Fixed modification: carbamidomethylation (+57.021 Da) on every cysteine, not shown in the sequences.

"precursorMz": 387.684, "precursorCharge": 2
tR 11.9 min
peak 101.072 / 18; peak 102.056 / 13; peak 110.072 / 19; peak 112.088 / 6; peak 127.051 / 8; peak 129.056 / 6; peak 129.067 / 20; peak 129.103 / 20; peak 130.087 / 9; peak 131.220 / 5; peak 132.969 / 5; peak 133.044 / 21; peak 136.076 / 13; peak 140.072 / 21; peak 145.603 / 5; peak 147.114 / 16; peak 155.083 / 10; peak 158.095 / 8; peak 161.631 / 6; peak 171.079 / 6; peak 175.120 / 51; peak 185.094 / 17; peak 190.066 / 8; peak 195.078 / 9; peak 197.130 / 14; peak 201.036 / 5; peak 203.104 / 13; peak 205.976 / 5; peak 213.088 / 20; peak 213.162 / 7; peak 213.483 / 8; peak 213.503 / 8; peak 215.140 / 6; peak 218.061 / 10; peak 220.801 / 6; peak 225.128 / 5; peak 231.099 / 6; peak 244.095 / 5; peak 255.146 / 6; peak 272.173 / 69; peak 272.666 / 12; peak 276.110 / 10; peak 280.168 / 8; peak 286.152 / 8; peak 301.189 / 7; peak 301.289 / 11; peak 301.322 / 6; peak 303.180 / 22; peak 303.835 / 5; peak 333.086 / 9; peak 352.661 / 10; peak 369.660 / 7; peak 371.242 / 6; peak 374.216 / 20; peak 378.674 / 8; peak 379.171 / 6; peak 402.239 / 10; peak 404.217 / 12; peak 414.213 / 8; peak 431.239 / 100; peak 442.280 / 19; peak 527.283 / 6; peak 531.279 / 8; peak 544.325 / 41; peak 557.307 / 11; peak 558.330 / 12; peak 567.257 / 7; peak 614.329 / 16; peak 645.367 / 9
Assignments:
175.12,y(1) +R
272.17,y(2) +P
371.24,y(3) +V
442.28,y(4) +A
557.31,y(5) +D
614.33,y(6) +G
218.06,b(2) +CG
333.09,b(3) +D
158.10,y(1)-NH3
255.15,y(2)-NH3
133.04,a(1)
190.07,a(2)
378.67,parent-H2O 2+
379.17,parent-NH3 2+
244.10,int GDA
112.09,imm(R-NH3)
Call: CGDAVPR
Estimated confidence: 0.99
Modifications: only the fixed ones | Molecular formula: C30H51N11O11S | Calculated mass: 773.3490 Da | Explained intensity: 28% | Cleavages seen: 6 of 6 | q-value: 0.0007 | Protein match: Placenta growth factor (PGF, P49763) | Neutral mass: 773.353 Da

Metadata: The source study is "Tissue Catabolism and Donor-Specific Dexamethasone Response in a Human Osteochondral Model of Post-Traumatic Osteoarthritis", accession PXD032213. Organism of origin: Homo sapiens. The protein sample was treated with trypsin for digestion. Acquisition: HCD on Q Exactive HF-X.